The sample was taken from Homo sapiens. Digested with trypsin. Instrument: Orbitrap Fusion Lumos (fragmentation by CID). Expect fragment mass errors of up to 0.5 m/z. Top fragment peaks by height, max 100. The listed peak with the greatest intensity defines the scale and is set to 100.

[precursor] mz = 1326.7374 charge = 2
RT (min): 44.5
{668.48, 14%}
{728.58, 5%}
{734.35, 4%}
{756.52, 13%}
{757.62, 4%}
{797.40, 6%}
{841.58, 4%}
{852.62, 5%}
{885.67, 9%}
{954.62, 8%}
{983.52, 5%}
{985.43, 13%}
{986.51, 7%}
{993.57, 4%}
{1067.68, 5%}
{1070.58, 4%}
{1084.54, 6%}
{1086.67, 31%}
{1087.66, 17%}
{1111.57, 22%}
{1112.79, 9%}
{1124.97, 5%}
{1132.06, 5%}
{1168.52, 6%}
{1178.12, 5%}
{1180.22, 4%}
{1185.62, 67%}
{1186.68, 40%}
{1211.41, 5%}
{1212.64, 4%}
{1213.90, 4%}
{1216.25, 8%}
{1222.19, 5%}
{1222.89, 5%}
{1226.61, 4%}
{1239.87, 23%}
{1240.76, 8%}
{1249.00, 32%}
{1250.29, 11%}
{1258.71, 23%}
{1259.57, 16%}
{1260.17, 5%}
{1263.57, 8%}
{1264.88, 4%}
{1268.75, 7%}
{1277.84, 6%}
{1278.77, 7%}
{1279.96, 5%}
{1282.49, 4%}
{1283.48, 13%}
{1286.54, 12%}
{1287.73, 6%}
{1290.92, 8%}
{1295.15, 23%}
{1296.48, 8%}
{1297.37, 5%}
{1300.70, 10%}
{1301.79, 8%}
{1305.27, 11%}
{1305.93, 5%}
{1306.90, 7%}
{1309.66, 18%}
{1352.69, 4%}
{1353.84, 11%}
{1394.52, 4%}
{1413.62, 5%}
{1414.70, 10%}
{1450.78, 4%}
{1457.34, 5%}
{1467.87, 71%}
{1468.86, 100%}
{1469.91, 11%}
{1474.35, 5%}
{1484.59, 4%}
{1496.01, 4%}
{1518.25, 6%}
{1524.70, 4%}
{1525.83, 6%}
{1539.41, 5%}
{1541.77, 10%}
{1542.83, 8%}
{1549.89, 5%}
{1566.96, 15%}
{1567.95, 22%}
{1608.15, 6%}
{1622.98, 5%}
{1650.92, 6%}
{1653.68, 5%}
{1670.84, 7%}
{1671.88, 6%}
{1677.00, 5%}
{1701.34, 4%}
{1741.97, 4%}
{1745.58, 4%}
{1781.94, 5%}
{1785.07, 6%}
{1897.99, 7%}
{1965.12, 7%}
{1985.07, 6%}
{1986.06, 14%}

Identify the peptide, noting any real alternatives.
{"[TMT6plex]-RIQEIIEQLDVTTSEYEK[TMT6plex]": "confident, 99%"}

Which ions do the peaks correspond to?
| m/z | ion |
|---|---|
| 1467.87 | b10 |
| 1185.62 | y8 |
| 1186.68 | y8 M+1 |
| 1086.67 | y7 |
| 1239.87 | b8 |
| 1111.57 | b7 |
| 1087.66 | y7 M+1 |
| 1566.96 | b11 |
| 668.48 | y3 |
| 985.43 | y6 |
| 756.52 | b4 |
| 1541.77 | y11 |
| 1300.70 | y9 |
| 1542.83 | y11 M+1 |
| 1240.76 | b8 M+1 |
| 954.62 | a6 |
| 1301.79 | y9 M+1 |
| 1670.84 | y12 |
| 986.51 | y6 M+1 |
| 1985.07 | b15 |
| 1671.88 | y12 M+1 |
| 797.40 | y4 |
| 1650.92 | b12-NH3 |
| 728.58 | a4 |
| 1222.89 | b8-NH3 |
| 1549.89 | b11-NH3 |
| 852.62 | b5-NH3 |
| 757.62 | b4 M+1 |
| 1450.78 | b10-NH3 |
| 841.58 | a5 |

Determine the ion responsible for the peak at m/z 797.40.
The m/z 797.40 peak is y4, meaning the last 4 residues (EYEK), charge 1+.

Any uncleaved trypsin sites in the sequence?
1, namely after R1.

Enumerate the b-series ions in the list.
b4, b7, b8, b10, b11 and b15.